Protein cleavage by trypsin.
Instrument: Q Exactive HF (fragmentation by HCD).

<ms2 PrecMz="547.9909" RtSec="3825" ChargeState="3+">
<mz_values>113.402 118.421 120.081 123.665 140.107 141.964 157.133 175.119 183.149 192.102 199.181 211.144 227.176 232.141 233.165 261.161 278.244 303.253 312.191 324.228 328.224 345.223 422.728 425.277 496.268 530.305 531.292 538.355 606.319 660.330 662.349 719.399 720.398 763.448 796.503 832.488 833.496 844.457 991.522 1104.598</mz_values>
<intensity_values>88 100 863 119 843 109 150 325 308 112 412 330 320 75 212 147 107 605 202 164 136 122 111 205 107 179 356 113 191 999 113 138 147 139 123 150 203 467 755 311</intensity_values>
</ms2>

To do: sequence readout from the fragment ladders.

In neutral form, the 3+ precursor at m/z 547.9909 has a mass of 1640.951 Da.

The y ions, taken from the C-terminus, build up from water plus a proton (19.018):
y1 175.119: +156.101 = R
y? 531.292: +356.173 = an unassigned stretch
y? 660.330: +129.038 = E
y? 844.457: +184.127 = possibly A + L/I
y? 991.522: +147.065 = F
y? 1104.598: +113.076 = L/I
Delta (MH+ - last y): 537.36 = an unassigned stretch

b fragments, read from the N-terminus, starting with one proton (1.007):
b2 227.176: +226.169 = a mass that would fit L/I + L/I
b3 328.224: +101.048 = T
b4 425.277: +97.053 = P
b5 538.355: +113.078 = L/I

These steps get as far as (226.169 Da)TPLLF(184.127 Da)E(356.173 Da)R, leaving the gaps open. Mass does not tell L from I, so L stands for either.

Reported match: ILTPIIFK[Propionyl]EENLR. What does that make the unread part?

The gap of 226.169 is IL, calculated 226.168.
The gap of 184.127 is K[Propionyl], calculated 184.121.
The gap of 356.173 is ENL, calculated 356.170.
The whole peptide comes to 1640.950 Da, against 1640.951 measured.

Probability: 0.90
Peak identities: 120.081 imm. F | 175.119 y1 | 183.149 int. PI-CO | 199.181 a2 | 211.144 int. PI | 227.176 b2 | 233.165 int. IF-CO | 261.161 int. IF | 312.191 int. LTP | 324.228 int. PII | 328.224 b3 | 422.728 y6 2+ | 425.277 b4 | 496.268 y7 2+ | 531.292 y4 | 538.355 b5 | 660.330 y5 | 844.457 y6 | 991.522 y7 | 1104.598 y8